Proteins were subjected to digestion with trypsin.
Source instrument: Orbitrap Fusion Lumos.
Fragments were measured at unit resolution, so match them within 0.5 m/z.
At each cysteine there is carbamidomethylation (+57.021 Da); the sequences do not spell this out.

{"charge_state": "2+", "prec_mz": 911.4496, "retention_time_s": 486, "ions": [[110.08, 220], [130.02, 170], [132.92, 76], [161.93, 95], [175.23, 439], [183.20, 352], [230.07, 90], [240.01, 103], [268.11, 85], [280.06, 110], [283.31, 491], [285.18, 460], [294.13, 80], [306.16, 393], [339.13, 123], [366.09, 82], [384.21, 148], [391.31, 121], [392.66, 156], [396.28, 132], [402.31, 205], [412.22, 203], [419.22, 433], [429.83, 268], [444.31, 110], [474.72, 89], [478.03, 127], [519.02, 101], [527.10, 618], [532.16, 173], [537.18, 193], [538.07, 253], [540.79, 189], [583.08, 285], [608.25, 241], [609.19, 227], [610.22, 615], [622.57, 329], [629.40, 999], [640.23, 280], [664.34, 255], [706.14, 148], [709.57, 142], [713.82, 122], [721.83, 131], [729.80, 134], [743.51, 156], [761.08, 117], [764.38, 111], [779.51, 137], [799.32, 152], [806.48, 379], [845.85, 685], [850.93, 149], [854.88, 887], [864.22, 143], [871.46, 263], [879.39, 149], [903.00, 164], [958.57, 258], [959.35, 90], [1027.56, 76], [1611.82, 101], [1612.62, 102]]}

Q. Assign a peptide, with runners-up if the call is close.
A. LPGQEDHSSQNPLIMR, 0.99

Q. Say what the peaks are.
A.
- 175.23: y1
- 306.16: y2
- 419.22: y3
- 629.40: y5
- 743.51: y6
- 871.46: y7
- 958.57: y8
- 713.82: y12^2
- 1611.82: y14
- 806.48: y14^2
- 854.88: y15^2
- 268.11: b3
- 396.28: b4
- 640.23: b6
- 402.31: y3-NH3
- 1027.56: y9-H2O
- 845.85: y15-H2O^2
- 183.20: a2
- 110.08: immonium H
- 1612.62: y14+i

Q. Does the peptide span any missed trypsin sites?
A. No missed sites.